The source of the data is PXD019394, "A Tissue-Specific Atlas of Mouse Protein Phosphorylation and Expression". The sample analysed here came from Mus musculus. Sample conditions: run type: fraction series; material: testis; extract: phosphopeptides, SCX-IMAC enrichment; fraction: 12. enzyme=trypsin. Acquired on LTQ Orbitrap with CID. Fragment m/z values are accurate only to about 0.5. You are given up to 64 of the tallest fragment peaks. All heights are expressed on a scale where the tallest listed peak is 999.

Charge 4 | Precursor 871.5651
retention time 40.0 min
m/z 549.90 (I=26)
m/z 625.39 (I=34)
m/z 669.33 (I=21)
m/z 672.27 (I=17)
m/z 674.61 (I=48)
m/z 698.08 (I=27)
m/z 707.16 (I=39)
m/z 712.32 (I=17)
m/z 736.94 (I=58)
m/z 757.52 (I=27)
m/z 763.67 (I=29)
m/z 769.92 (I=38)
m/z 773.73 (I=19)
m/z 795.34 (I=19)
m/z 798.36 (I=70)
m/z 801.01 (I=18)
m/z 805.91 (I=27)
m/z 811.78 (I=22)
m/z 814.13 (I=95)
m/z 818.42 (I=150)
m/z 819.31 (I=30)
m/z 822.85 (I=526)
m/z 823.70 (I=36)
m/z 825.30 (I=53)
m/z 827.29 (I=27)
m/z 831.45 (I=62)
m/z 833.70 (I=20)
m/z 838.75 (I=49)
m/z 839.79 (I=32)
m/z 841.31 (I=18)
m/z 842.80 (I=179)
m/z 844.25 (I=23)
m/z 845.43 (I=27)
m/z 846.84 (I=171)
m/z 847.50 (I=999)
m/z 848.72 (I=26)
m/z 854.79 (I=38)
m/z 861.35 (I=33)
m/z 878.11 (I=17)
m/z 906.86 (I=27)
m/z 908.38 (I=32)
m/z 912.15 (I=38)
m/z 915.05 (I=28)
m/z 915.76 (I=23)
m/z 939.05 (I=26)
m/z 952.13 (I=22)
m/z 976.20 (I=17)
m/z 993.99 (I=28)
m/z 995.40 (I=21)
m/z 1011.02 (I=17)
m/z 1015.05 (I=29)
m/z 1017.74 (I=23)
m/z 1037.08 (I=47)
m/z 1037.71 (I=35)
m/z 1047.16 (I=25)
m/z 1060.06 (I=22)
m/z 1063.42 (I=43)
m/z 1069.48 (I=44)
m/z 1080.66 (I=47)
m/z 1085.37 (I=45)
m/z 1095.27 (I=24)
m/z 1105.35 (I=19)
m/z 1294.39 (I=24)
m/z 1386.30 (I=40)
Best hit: GRES[Phospho]DEDT[Phospho]EDAS[Phospho]ETDLAKHDEEDYVEMK
Assignment confidence: weak, 50%
Other contenders: GRES[Phospho]DEDTEDAS[Phospho]ET[Phospho]DLAKHDEEDYVEMK (very weak, 10%); GRES[Phospho]DEDT[Phospho]EDASET[Phospho]DLAKHDEEDYVEMK (very weak, 5%)
Localization is not certain.
Annotation under the best match:
m/z 549.90 (I=26) (none)
m/z 625.39 (I=34) (b5)
m/z 669.33 (I=21) (y5)
m/z 672.27 (I=17) (none)
m/z 674.61 (I=48) (none)
m/z 698.08 (I=27) (none)
m/z 707.16 (I=39) (none)
m/z 712.32 (I=17) (none)
m/z 736.94 (I=58) (none)
m/z 757.52 (I=27) (none)
m/z 763.67 (I=29) (none)
m/z 769.92 (I=38) (none)
m/z 773.73 (I=19) (none)
m/z 795.34 (I=19) (none)
m/z 798.36 (I=70) (none)
m/z 801.01 (I=18) (none)
m/z 805.91 (I=27) (none)
m/z 811.78 (I=22) (none)
m/z 814.13 (I=95) (none)
m/z 818.42 (I=150) (none)
m/z 819.31 (I=30) (none)
m/z 822.85 (I=526) (none)
m/z 823.70 (I=36) (none)
m/z 825.30 (I=53) (none)
m/z 827.29 (I=27) (none)
m/z 831.45 (I=62) (none)
m/z 833.70 (I=20) (none)
m/z 838.75 (I=49) (none)
m/z 839.79 (I=32) (none)
m/z 841.31 (I=18) (none)
m/z 842.80 (I=179) (none)
m/z 844.25 (I=23) (none)
m/z 845.43 (I=27) (none)
m/z 846.84 (I=171) (none)
m/z 847.50 (I=999) (precursor-H3PO4++++)
m/z 848.72 (I=26) (none)
m/z 854.79 (I=38) (none)
m/z 861.35 (I=33) (y14++)
m/z 878.11 (I=17) (none)
m/z 906.86 (I=27) (none)
m/z 908.38 (I=32) (none)
m/z 912.15 (I=38) (y15++)
m/z 915.05 (I=28) (none)
m/z 915.76 (I=23) (none)
m/z 939.05 (I=26) (none)
m/z 952.13 (I=22) (none)
m/z 976.20 (I=17) (none)
m/z 993.99 (I=28) (none)
m/z 995.40 (I=21) (none)
m/z 1011.02 (I=17) (none)
m/z 1015.05 (I=29) (none)
m/z 1017.74 (I=23) (none)
m/z 1037.08 (I=47) (none)
m/z 1037.71 (I=35) (none)
m/z 1047.16 (I=25) (none)
m/z 1060.06 (I=22) (y17++)
m/z 1063.42 (I=43) (none)
m/z 1069.48 (I=44) (none)
m/z 1080.66 (I=47) (none)
m/z 1085.37 (I=45) (none)
m/z 1095.27 (I=24) (none)
m/z 1105.35 (I=19) (none)
m/z 1294.39 (I=24) (none)
m/z 1386.30 (I=40) (none)